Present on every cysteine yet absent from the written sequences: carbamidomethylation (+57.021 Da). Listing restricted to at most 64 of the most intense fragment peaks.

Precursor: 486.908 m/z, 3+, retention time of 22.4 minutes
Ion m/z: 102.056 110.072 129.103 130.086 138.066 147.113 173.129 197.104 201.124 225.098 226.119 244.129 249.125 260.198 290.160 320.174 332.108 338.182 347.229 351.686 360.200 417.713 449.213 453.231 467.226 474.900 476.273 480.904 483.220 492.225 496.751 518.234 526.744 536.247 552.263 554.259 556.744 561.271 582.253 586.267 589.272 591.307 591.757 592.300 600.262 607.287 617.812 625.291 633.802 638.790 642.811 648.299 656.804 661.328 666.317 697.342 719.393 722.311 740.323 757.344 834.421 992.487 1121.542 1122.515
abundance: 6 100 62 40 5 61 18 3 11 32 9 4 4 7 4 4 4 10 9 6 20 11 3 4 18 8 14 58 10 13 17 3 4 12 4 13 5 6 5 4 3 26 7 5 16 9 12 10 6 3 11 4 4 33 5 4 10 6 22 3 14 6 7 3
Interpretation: HSIESADKDESIK
Confidence in the match: high
Matched intensity: 90% | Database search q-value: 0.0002
Marked peaks:
147.11  y1
260.20  y2
347.23  y3
476.27  y4
591.31  y5
719.39  y6
360.20  y6^2+
834.42  y7
417.71  y7^2+
453.23  y8^2+
992.49  y9
496.75  y9^2+
1121.54  y10
561.27  y10^2+
617.81  y11^2+
661.33  y12^2+
225.10  b2
338.18  b3
467.23  b4
554.26  b5
625.29  b6
740.32  b7
492.23  b9^2+
556.74  b10^2+
600.26  b11^2+
656.80  b12^2+
129.10  y1-H2O
130.09  y1-NH3
351.69  y6-NH3^2+
552.26  y10-H2O^2+
320.17  b3-H2O
449.21  b4-H2O
536.25  b5-H2O
607.29  b6-H2O
722.31  b7-H2O
483.22  b9-H2O^2+
591.76  b11-NH3^2+
648.30  b12-NH3^2+
197.10  a2
480.90  precursor-H2O^3+
173.13  int. SI-CO
201.12  int. SI
244.13  int. DK
332.11  int. DES
102.06  imm E
110.07  imm H

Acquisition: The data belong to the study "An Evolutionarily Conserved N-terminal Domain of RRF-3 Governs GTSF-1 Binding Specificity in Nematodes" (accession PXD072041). The study's record names Caenorhabditis briggsae and Pristionchus pacificus. Sample details: material: whole animals (gravid adults); genotype: wild type; treatment: IgG control (rabbit IgG); time: adult; extract: immunoprecipitation. Digestion enzyme: trypsin. Fragmentation: HCD; instrument: Q Exactive Plus.